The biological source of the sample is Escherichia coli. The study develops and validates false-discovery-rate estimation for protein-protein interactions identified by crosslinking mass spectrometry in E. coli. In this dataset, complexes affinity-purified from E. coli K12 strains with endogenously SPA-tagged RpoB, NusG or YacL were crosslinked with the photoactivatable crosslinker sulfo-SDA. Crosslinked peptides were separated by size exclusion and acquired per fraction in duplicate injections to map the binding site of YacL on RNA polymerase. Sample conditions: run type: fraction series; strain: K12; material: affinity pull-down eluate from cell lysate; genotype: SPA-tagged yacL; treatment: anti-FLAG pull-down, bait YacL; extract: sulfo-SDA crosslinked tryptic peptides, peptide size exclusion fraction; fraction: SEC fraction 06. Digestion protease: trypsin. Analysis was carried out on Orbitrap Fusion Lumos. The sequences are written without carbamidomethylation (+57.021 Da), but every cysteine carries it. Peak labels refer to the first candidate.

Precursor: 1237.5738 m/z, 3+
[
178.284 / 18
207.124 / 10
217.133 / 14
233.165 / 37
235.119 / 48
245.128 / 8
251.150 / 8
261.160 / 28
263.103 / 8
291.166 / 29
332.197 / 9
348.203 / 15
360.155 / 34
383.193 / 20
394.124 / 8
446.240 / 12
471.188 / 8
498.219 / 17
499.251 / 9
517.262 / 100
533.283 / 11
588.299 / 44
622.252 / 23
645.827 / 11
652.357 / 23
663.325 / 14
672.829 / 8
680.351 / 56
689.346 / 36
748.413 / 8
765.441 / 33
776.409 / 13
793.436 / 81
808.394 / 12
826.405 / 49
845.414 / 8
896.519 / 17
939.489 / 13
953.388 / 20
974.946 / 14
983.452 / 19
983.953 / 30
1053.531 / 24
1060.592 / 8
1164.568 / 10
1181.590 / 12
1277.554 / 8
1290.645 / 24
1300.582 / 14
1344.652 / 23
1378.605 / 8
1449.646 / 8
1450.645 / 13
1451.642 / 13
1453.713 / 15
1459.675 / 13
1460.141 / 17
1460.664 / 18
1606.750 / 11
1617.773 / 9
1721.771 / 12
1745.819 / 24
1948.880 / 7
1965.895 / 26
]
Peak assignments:
- y3, 291.17
- y5, 517.26
- y6, 588.30
- y7, 689.35
- y8, 826.41
- y9, 939.49
- y10, 1053.53
- y11, 1181.59
- y12, 1344.65
- y12++, 672.83
- y13, 1459.68
- y14, 1606.75
- y15, 1721.77
- y17, 1965.90
- y17++, 983.45
- b2, 261.16
- b3, 332.20
- b4, 446.24
- b6, 680.35
- b7, 793.44
- b10, 1060.59
- b12, 1290.65
- b12++, 645.83
- b13, 1453.71
- b15, 1745.82
- y5-H2O, 499.25
- y8-H2O, 808.39
- y11-NH3, 1164.57
- y17-NH3, 1948.88
- y17-NH3++, 974.95
- y25-H2O++, 1450.65
- b6-NH3, 663.33
- b7-NH3, 776.41
- a2, 233.17
- a6, 652.36
- a7, 765.44
- int. PH-CO, 207.12
- int. PF-CO, 217.13
- int. PH, 235.12
- int. PF, 245.13
- int. HL, 251.15
- int. FD, 263.10
- int. PHL, 348.20
- int. PFD, 360.16
- int. PGID, 383.19
- int. DDY, 394.12
- int. PGIDD, 498.22
- int. PFDFD, 622.25
- y17++ isotope, 983.95
First choice: IFANPHLPGIDDYYEPFDFDYQNLHTAPEGSK
Confidence in the match: 0.99
Modifications: none; Intensity explained: 86%; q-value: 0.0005; Source protein: Respiratory nitrate reductase 1 beta chain (narH, P11349); Position in protein: 88-119; Precursor neutral mass: 3709.700 Da; Order not shown by the fragments: I1-F2, P5-H6, P8-I10, Y14-E15, P16-F17, P28-E29, G30-K32